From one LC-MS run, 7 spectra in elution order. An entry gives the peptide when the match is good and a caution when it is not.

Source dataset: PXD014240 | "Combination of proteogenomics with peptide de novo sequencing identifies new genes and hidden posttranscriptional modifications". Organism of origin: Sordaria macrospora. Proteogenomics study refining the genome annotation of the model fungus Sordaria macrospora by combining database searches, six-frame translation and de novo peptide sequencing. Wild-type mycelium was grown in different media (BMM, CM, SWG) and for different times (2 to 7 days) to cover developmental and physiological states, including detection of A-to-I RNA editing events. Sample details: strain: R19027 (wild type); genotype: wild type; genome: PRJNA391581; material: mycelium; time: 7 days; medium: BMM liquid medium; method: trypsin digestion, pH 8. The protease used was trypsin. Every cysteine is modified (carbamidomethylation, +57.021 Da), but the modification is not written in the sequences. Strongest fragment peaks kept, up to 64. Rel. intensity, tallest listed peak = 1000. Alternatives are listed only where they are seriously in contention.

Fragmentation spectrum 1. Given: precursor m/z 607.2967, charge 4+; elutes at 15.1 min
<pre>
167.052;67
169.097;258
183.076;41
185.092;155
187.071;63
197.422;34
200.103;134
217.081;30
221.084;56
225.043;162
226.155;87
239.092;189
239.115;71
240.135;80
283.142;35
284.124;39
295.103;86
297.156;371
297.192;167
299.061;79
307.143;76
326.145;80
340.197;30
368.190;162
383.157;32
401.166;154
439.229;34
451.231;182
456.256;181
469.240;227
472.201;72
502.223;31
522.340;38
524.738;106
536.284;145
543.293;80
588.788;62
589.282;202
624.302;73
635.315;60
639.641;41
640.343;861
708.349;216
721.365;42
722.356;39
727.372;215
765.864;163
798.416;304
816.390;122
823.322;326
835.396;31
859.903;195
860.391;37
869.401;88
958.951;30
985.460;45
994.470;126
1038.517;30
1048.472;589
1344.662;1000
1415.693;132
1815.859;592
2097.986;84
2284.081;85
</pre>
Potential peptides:
1) AAPAQATPSTDAPAKPKPCCVCK - high, 99%
Mods: only the fixed ones
Theoretical neutral mass: 2425.1552 Da
Cleavages seen: 15 of 22
From protein: COX17 protein (SMACR_05943, A0A8S8ZQW0)
Interpreted peaks: {"internal-AP": 169.097, "internal-PS": 185.092, "internal-DA": 187.071, "internal-AQ": 200.103, "internal-TD": 217.081, "internal-KP": 226.155, "b3": 240.135, "internal-DAP": 284.124, "internal-PAQ": 297.156, "internal-PAK": 297.192, "y2": 307.143, "internal-APAQ": 368.190, "internal-PSTD": 401.166, "b5": 439.229, "internal-PAQAT": 469.240, "internal-PSTDA": 472.201, "internal-PAKPK": 522.340, "y8 2+": 524.738, "y9 2+": 588.788, "y10 2+": 624.302, "y17 3+": 639.641, "y12 2+": 708.349, "y13 2+": 765.864, "y14 2+": 816.390, "y6": 823.322, "y15 2+": 859.903, "y17 2+": 958.951, "y18-H2O 2+": 985.460, "y18 2+": 994.470, "y8": 1048.472, "y11": 1344.662, "y12": 1415.693, "y16": 1815.859, "y19-H2O": 2097.986, "y21": 2284.081}

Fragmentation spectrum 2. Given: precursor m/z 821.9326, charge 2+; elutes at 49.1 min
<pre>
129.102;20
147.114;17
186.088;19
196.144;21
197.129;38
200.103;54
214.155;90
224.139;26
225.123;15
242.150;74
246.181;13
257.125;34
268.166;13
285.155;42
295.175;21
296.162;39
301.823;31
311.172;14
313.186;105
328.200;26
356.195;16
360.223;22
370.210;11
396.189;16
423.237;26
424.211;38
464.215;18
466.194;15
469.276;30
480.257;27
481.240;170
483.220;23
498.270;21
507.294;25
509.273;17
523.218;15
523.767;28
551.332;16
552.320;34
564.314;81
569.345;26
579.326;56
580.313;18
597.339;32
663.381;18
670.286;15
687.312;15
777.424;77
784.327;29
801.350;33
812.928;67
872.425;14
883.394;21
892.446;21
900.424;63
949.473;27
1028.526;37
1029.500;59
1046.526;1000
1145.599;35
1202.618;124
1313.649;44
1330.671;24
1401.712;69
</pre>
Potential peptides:
1) QLAQGVPGDNVGFNVK - high, 99%
Mods: none
Theoretical neutral mass: 1641.8475 Da
Cleavages seen: 14 of 15
From protein: Elongation factor 1-alpha (TEF, Q09069)
Interpreted peaks: {"y1-H2O": 129.102, "y1": 147.114, "internal-QG": 186.088, "internal-VP": 197.129, "internal-AQ": 200.103, "a2": 214.155, "b2-H2O": 224.139, "b2-NH3": 225.123, "b2": 242.150, "y2": 246.181, "internal-AQG": 257.125, "internal-QGV": 285.155, "b3-H2O": 295.175, "b3-NH3": 296.162, "internal-GVPG": 311.172, "b3": 313.186, "internal-AQGV": 356.195, "y3": 360.223, "internal-LAQG": 370.210, "b4-H2O": 423.237, "b5-H2O": 480.257, "b5-NH3": 481.240, "internal-PGDNV": 483.220, "b5": 498.270, "y4": 507.294, "y10 2+": 523.767, "y5": 564.314, "b6-H2O": 579.326, "b6-NH3": 580.313, "b6": 597.339, "y6": 663.381, "y7": 777.424, "precursor-H2O 2+": 812.928, "y8": 892.446, "y9": 949.473, "y10-H2O": 1028.526, "y10-NH3": 1029.500, "y10": 1046.526, "y11": 1145.599, "y12": 1202.618, "y13-NH3": 1313.649, "y13": 1330.671, "y14": 1401.712}

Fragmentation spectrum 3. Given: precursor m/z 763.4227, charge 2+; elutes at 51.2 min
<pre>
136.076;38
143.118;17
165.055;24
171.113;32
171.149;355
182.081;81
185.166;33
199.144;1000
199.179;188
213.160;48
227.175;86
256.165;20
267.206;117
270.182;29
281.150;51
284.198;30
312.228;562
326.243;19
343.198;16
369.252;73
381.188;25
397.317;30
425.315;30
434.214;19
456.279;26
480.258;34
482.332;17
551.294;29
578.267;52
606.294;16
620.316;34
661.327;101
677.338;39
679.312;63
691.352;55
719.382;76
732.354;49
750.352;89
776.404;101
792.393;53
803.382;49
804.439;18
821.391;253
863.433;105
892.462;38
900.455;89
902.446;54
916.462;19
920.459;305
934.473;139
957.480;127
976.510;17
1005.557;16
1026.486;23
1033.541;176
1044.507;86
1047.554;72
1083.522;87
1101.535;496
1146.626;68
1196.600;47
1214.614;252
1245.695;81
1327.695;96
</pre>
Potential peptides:
1) VVIIGSGPAAHTAAVY - high, 99%
Mods: none
Theoretical neutral mass: 1524.8300 Da
Cleavages seen: 9 of 15
From protein: Thioredoxin reductase (SMACR_01623, A0A8S9A557)
Interpreted peaks: {"imm Y": 136.076, "internal-IG-CO": 143.118, "internal-IG": 171.113, "a2": 171.149, "y1": 182.081, "internal-VI-CO": 185.166, "b2": 199.144, "internal-II-CO": 199.179, "internal-VI": 213.160, "internal-II": 227.175, "y2": 281.150, "internal-IIG": 284.198, "b3": 312.228, "internal-VII": 326.243, "internal-TAAV": 343.198, "internal-AAHT": 381.188, "a4": 397.317, "b4": 425.315, "b5": 482.332, "y6": 661.327, "y9": 900.455, "y10": 957.480, "y11-H2O": 1026.486, "y11": 1044.507, "y12-H2O": 1083.522, "y12": 1101.535, "y13-H2O": 1196.600, "y13": 1214.614, "b14": 1245.695, "y14": 1327.695}

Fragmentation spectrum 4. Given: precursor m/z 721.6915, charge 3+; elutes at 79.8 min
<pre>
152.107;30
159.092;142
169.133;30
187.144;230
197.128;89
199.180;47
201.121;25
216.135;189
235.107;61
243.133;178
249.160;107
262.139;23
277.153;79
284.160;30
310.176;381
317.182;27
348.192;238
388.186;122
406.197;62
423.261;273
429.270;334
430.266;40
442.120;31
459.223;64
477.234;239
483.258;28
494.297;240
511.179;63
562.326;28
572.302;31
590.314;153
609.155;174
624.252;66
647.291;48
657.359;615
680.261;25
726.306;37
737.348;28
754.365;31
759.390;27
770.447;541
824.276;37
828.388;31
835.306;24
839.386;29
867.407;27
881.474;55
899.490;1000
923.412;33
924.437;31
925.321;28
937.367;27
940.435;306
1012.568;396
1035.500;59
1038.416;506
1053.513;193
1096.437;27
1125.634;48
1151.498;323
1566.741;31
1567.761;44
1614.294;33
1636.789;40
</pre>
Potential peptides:
1) LTSKPS(ph)NDDLLEIYALYK - fairly high, 90%
Mods: phosphorylation on S6
Theoretical neutral mass: 2162.0548 Da
Cleavages seen: 9 of 17
From protein: ACB domain-containing protein (SMACR_01001, A0A8S8ZKQ8)
Interpreted peaks: {"a2": 187.144, "b2-H2O": 197.128, "internal-SK": 216.135, "internal-YA": 235.107, "internal-LE": 243.133, "internal-IY-CO": 249.160, "internal-IY": 277.153, "b3-H2O": 284.160, "y2": 310.176, "internal-TSK": 317.182, "internal-IYA": 348.192, "internal-EIY-H2O": 388.186, "internal-EIY": 406.197, "y3": 423.261, "b4": 430.266, "internal-EIYA": 477.234, "y4": 494.297, "internal-PS(ph)NDD": 609.155, "y5": 657.359, "y6": 770.447, "y14 2+": 867.407, "y7-H2O": 881.474, "y7": 899.490, "b9-H3PO4": 940.435, "y8": 1012.568, "b9": 1038.416, "b10-H3PO4": 1053.513, "b10": 1151.498}

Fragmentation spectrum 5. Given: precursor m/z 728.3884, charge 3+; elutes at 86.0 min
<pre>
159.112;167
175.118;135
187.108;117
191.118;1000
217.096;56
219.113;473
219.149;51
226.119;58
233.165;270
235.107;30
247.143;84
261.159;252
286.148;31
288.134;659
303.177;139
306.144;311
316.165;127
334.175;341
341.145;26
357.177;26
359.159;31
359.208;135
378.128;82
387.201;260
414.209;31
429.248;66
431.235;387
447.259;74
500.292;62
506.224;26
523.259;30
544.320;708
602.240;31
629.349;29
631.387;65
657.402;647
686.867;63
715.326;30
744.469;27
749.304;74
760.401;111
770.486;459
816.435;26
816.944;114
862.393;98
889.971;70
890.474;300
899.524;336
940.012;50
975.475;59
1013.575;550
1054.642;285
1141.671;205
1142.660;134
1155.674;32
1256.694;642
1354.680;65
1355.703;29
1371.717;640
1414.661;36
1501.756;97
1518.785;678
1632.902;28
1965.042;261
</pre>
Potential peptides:
1) AFSVFLFN(deam)DKNELLLQQR - fairly high, 90%
Mods: deamidation on N8
Theoretical neutral mass: 2182.1423 Da
Cleavages seen: 16 of 17
From protein: isopentenyl-diphosphate Delta-isomerase (SMACR_04800, A0A8S9A3L4)
Interpreted peaks: {"internal-SV-CO": 159.112, "y1": 175.118, "internal-SV": 187.108, "a2": 191.118, "internal-FS-H2O": 217.096, "b2": 219.113, "internal-VF-CO": 219.149, "internal-FL-CO": 233.165, "internal-FS": 235.107, "internal-VF": 247.143, "internal-FL": 261.159, "y2-NH3": 286.148, "b3-H2O": 288.134, "y2": 303.177, "b3": 306.144, "internal-FSV-H2O": 316.165, "internal-FSV": 334.175, "internal-NEL": 357.177, "internal-FN(deam)D": 378.128, "b4-H2O": 387.201, "y3-NH3": 414.209, "y3": 431.235, "internal-SVFL": 447.259, "internal-FN(deam)DK": 506.224, "y4": 544.320, "y5": 657.402, "y6": 770.486, "y13 2+": 816.435, "y14 2+": 889.971, "y7": 899.524, "y8": 1013.575, "y9": 1141.671, "y10": 1256.694, "y11-NH3": 1354.680, "y11": 1371.717, "y12-NH3": 1501.756, "y12": 1518.785, "y16": 1965.042}

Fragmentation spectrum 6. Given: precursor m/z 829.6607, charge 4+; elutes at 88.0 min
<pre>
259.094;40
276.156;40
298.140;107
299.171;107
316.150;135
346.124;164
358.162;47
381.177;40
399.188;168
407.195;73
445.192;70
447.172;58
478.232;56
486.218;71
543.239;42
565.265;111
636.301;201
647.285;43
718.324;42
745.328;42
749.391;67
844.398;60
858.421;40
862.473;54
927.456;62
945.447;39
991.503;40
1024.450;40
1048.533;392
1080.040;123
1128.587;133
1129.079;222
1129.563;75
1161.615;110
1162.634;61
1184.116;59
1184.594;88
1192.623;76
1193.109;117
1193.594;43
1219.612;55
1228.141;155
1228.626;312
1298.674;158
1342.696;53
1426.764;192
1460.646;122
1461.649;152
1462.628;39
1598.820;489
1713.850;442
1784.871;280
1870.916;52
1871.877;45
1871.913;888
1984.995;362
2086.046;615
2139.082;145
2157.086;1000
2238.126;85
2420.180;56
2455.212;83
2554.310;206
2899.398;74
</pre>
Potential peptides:
1) DVTTSEEVAQVATISAN(deam)GDKHIGELIASAMEK - fairly high, 95%
Mods: deamidation on N17
Theoretical neutral mass: 3314.6188 Da
Cleavages seen: 22 of 31
From protein: Heat shock protein 60 (SMACR_02337, A0A8S8ZTK5)
Interpreted peaks: {"internal-EE": 259.094, "y2": 276.156, "b3-H2O": 298.140, "internal-VAQ": 299.171, "b3": 316.150, "internal-SEE": 346.124, "internal-EEV": 358.162, "b4-H2O": 399.188, "y3": 407.195, "internal-SEEV": 445.192, "internal-TSEE": 447.172, "y4": 478.232, "b5-H2O": 486.218, "y5": 565.265, "y6": 636.301, "y7": 749.391, "y8": 862.473, "y18-H2O 2+": 927.456, "y9": 991.503, "y10": 1048.533, "y22 2+": 1128.587, "y22 2+ isotope": 1129.079, "y11": 1161.615, "y24-NH3 2+": 1219.612, "y12": 1298.674, "y13": 1426.764, "y15": 1598.820, "y16": 1713.850, "y17": 1784.871, "y18": 1871.913, "y19": 1984.995, "y20": 2086.046, "y21-H2O": 2139.082, "y21": 2157.086, "y22-H2O": 2238.126, "y25": 2554.310}

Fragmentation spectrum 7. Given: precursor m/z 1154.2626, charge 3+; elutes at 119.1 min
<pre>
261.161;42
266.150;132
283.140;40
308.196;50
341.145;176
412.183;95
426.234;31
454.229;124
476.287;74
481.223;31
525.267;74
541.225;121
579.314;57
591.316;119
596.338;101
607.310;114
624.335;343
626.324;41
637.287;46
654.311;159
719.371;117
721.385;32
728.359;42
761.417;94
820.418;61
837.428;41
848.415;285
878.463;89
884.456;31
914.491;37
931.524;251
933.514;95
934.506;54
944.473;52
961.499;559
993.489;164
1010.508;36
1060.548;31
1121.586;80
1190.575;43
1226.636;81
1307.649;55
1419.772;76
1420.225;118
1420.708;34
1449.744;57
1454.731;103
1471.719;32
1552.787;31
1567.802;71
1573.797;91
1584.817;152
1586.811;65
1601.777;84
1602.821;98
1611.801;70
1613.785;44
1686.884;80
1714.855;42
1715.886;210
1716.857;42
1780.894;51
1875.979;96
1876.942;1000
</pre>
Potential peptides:
1) VAPDQLPPLPANEELPPAPIDSSIDKWFFISG - low, 60%
Interpreted peaks: {"internal-PPA": 266.150, "internal-PAN": 283.140, "internal-LPP": 308.196, "internal-PDQ": 341.145, "internal-APDQ": 412.183, "internal-PDQL": 454.229, "internal-PPLPA": 476.287, "internal-WFF": 481.223, "internal-PANEE": 541.225, "a6": 596.338, "b6-NH3": 607.310, "b6": 624.335, "internal-PANEEL": 654.311, "b7": 721.385, "y7": 884.456, "b9-NH3": 914.491, "b9": 931.524, "b14-NH3": 1454.731, "b14": 1471.719, "b15-NH3": 1567.802, "b15": 1584.817, "y14": 1611.801, "y17": 1876.942}